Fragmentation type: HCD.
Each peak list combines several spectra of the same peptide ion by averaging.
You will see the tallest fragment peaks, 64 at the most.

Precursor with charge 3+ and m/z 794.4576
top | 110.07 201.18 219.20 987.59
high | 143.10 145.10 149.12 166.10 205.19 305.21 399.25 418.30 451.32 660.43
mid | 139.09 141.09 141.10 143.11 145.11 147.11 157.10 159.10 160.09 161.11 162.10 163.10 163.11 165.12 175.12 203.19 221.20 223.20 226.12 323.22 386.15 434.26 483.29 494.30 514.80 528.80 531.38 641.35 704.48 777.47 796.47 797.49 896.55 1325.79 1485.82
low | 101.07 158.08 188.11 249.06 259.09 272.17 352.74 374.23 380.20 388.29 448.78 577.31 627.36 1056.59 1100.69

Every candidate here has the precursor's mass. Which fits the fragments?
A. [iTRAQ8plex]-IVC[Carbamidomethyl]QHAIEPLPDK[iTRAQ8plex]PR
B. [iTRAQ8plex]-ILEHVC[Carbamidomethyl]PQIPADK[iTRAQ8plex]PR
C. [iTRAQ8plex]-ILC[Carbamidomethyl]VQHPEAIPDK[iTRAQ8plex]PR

Choice B, [iTRAQ8plex]-ILEHVC[Carbamidomethyl]PQIPADK[iTRAQ8plex]PR. In terms of matched b and y ions, the counts are 5 for A, 19 for B and 9 for C.

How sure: confident, 99%
Fragment annotation: 110.07: Imm-H | 987.59: y6 | 399.25: b4++ | 660.43: b3 | 418.30: b1 | 305.21: intact tag | 175.12: y1 | 528.80: b6++ | 704.48: y3 | 797.49: b4 | 1325.79: y9 | 494.30: y6++ | 531.38: b2 | 386.15: int C[Carbamidomethyl]PQ | 896.55: b5 | 1485.82: y10 | 641.35: b8++ | 1056.59: b6 | 272.17: y2 | 448.78: b5++ | 101.07: Imm-Q | 352.74: y3++ | 380.20: int LEH | 1100.69: y7